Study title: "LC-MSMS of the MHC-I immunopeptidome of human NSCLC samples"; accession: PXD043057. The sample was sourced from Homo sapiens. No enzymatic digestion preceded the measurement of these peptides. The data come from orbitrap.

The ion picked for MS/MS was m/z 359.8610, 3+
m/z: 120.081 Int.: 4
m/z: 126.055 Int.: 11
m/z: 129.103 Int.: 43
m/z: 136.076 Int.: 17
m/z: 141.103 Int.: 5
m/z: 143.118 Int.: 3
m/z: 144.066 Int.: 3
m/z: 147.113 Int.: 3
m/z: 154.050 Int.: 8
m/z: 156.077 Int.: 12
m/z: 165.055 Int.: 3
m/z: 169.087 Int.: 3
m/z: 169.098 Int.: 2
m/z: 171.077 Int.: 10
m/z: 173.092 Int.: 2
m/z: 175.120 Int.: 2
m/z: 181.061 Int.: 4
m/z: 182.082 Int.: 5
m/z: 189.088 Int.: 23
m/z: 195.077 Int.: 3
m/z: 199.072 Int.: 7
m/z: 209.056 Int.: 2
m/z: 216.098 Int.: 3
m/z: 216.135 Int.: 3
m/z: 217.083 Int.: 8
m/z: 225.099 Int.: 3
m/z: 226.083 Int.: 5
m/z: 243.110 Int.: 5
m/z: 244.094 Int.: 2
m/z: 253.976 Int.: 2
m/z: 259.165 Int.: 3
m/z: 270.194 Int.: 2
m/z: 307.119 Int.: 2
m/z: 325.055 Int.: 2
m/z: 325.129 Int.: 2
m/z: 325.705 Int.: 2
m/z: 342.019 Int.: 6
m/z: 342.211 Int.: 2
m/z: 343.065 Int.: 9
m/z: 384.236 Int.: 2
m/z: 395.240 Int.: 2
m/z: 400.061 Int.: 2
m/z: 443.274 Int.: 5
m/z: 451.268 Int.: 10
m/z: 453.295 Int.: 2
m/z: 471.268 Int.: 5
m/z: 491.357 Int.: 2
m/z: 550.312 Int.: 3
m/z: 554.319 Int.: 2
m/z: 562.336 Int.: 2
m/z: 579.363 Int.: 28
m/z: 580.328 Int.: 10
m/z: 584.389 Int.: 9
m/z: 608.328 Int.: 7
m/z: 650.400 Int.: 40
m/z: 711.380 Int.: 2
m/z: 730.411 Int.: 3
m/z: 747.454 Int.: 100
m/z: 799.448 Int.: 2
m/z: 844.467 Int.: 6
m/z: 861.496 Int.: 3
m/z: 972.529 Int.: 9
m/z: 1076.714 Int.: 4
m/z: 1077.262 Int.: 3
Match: SENPAKRLY
Certainty: confident
Runners-up: -
PTMs: none; Theoretical neutral mass: 1076.5615 Da; Organism: Homo sapiens; Order not fixed by the main ion series: S1-E2, R7-L8
Ions assigned: 136.076 Imm-Y | 141.103 internal PA-CO | 169.098 internal PA | 182.082 y1 | 189.088 a2 | 199.072 b2-H2O | 216.098 internal EN-CO | 217.083 b2 | 226.083 internal EN-H2O | 244.094 internal EN | 270.194 internal RL | 325.705 y5^2 | 451.268 y3 | 453.295 internal PAKR | 562.336 y4-NH3 | 579.363 y4 | 650.400 y5 | 747.454 y6 | 844.467 y7-NH3 | 861.496 y7 | 972.529 y8-H2O